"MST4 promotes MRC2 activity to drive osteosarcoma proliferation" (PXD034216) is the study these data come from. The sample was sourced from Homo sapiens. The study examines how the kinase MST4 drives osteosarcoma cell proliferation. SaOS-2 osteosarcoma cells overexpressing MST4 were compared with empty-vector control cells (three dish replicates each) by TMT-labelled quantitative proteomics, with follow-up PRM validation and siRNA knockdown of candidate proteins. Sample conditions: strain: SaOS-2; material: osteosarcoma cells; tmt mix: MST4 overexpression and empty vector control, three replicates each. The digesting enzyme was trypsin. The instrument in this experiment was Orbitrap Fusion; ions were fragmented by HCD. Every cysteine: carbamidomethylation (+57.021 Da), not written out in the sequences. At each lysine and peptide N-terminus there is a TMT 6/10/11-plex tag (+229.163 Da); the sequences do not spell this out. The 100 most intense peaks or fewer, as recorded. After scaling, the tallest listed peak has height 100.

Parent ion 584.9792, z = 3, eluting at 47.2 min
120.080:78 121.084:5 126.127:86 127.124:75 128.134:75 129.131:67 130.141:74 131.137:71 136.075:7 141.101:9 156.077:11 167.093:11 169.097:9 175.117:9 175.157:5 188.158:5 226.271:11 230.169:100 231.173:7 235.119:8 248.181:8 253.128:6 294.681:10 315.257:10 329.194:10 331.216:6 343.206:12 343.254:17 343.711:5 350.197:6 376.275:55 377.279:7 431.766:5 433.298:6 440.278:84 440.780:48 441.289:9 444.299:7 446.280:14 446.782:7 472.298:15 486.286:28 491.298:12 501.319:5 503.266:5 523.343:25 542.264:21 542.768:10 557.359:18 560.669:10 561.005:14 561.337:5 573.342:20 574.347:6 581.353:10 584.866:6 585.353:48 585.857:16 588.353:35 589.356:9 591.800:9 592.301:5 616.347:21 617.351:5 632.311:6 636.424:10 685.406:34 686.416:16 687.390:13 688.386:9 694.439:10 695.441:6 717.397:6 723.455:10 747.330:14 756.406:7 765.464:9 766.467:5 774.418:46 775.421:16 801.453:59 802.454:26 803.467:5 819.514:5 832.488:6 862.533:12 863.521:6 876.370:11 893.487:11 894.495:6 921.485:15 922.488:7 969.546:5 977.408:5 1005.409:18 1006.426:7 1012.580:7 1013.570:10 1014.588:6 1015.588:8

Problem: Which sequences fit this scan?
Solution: TLGDTGFM[+15.9949]PPDK
How sure: 99%

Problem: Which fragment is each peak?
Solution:
120.080  imm. F
121.084  imm. F isotope
126.127  tag reporter
127.124  tag reporter
128.134  tag reporter
129.131  tag reporter
130.141  tag reporter
131.137  tag reporter
230.169  tag ion
231.173  tag ion isotope
294.681  y3++
331.216  b1
343.206  y4++
343.711  y4++ isotope
376.275  y1
377.279  y1 isotope
444.299  b2
491.298  y2
501.319  b3
588.353  y3
589.356  y3 isotope
616.347  b4
617.351  b4 isotope
685.406  y4
686.416  y4 isotope
717.397  b5
756.406  b6-H2O
774.418  b6
775.421  b6 isotope
893.487  a7
894.495  a7 isotope
921.485  b7
922.488  b7 isotope

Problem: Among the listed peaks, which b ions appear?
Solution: b1, b2, b3, b4, b5, b6 and b7.

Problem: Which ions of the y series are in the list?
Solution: y1, y2, y3 and y4.

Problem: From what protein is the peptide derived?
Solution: Serine/threonine-protein phosphatase PGAM5, mitochondrial (PGAM5, Q96HS1), residues 274 to 285.

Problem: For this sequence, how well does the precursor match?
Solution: Theoretical m/z = 584.9796, thus error = -0.7 ppm.